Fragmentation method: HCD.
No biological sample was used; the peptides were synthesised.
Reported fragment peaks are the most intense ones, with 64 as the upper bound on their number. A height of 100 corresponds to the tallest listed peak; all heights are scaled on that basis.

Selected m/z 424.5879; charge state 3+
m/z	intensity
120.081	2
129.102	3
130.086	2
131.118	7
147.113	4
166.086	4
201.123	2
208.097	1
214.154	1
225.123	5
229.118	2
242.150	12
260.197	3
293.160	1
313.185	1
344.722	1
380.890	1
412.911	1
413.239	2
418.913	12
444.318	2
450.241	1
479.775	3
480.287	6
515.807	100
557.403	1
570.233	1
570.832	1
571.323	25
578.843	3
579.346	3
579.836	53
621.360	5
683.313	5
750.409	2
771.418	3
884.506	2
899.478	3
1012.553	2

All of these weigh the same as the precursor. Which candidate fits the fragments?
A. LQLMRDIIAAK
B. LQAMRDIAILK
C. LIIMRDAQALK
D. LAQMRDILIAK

B: LQAMRDIAILK. Matched b and y fragment ions: 4 for A, 12 for B, 4 for C and 6 for D.

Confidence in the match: secure
Peaks accounted for: 147.11 y1 | 260.20 y2 | 444.32 y4 | 557.40 y5 | 480.29 y8++ | 515.81 y9++ | 579.84 y10++ | 242.15 b2 | 313.19 b3 | 899.48 b8 | 450.24 b8++ | 1012.55 b9 | 129.10 y1-H2O | 130.09 y1-NH3 | 570.83 y10-H2O++ | 571.32 y10-NH3++ | 225.12 b2-NH3 | 214.15 a2 | 418.91 prec-NH3+++ | 201.12 int(DI-CO) | 229.12 int(DI) | 413.24 int(DIAI)